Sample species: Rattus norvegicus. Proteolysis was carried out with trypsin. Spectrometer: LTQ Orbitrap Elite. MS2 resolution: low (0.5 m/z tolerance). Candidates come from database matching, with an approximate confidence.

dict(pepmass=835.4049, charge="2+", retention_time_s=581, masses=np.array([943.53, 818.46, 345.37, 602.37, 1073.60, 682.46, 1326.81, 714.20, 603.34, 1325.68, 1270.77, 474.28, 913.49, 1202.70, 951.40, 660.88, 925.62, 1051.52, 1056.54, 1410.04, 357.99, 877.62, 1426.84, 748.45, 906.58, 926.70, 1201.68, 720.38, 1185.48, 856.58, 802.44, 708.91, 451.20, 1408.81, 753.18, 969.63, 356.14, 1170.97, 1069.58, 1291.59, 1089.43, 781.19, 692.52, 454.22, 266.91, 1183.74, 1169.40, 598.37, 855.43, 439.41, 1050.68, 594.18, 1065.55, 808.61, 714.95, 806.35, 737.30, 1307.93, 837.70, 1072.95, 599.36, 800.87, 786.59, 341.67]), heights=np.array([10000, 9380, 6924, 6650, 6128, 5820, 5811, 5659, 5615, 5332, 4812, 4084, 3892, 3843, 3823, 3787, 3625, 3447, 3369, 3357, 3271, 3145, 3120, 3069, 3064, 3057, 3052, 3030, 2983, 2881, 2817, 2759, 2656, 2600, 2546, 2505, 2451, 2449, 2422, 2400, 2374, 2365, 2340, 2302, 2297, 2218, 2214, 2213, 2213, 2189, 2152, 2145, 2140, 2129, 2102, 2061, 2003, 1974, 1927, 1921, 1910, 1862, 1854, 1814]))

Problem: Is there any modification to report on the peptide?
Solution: The answer is no.

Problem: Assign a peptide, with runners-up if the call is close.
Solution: VGSPQEEQNVQETPK
Conf.: very high
Could also be: none

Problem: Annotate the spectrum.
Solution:
ion	m/z
y(3)	345.37
y(4)	474.28
b(6)	598.37
y(5)	602.37
y(12)(2+)	714.20
b(8)	855.43
y(8)	943.53
b(9)	969.63
b(10)-NH3	1051.52
y(10)	1201.68
b(12)	1325.68
b(13)-H2O or y(12)-H2O	1408.81
y(12)	1426.84

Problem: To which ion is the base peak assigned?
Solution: m/z 943.53 is y(8): the last 8 residues (QNVQETPK), charge 1+.

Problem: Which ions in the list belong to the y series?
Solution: y3, y4, y5, y8, y10 and y12.

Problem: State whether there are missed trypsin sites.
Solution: None present.

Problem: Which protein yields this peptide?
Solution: Caprin family member 2 (Caprin2, A0ABK0M449), residues 479 to 493.